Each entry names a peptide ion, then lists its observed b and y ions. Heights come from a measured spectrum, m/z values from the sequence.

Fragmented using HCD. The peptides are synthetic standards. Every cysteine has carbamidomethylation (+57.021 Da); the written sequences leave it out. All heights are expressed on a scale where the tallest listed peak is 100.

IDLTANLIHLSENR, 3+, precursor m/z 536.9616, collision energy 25
'690.883' '100' y12++
'748.397' '85' y13++
'634.341' '72' y11++
'583.817' '39' y10++
'229.118' '36' b2
'755.379' '16' y6
'548.299' '11' y9++
'505.237' '8' y4
'618.321' '8' y5
'868.464' '7' y7
'378.193' '6' y6++
'342.202' '5' b3
'434.735' '4' y7++
'289.162' '3' y2
'981.548' '3' y8
'443.250' '3' b4
'628.330' '2' b6
'175.119' '1' y1

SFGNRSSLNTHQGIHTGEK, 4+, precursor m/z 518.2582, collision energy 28
'612.642' '100' y17+++
'661.665' '17' y18+++
'235.108' '6' b2
'611.302' '5' y11++
'741.389' '4' y7
'503.757' '4' y9++
'434.225' '4' y4
'869.448' '3' y8
'601.289' '3' b11++
'593.635' '3' y16+++
'554.281' '2' y10++
'147.113' '2' y1
'641.973' '2' b18+++
'736.337' '2' b7
'571.283' '2' y5
'667.844' '1' y12++
'750.371' '1' b14++
'333.177' '1' y3
'711.360' '1' y13++
'693.829' '1' b13++
'665.318' '1' b12++
'849.421' '1' b8
'754.876' '1' y14++
'435.227' '1' y8++
'562.273' '1' b5
'286.145' '1' y5++
'649.305' '1' b6
'369.856' '1' y10+++
'963.464' '1' b9
'546.269' '1' b15+++
'555.620' '1' y15+++
'292.129' '1' b3
'276.155' '1' y2

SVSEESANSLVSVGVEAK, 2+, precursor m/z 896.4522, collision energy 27
'689.383' '100' y7
'503.282' '84' y5
'1260.679' '63' y13
'1102.610' '61' y11
'788.451' '52' y8
'988.567' '43' y10
'1173.647' '39' y12
'1389.722' '29' y14
'901.535' '28' y9
'347.193' '26' y3
'187.108' '24' b2
'602.351' '23' y6
'218.150' '19' y2
'1605.797' '15' y16
'274.140' '12' b3
'532.225' '11' b5
'403.182' '9' b4
'446.261' '9' y4
'147.113' '7' y1
'891.369' '7' b9
'619.257' '6' b6
'1518.765' '6' y15
'804.337' '5' b8
'803.402' '5' y16++
'1004.453' '4' b10
'759.886' '2' y15++
'695.365' '2' y14++
'1445.712' '1' b15
'1289.622' '1' b13
'1346.643' '1' b14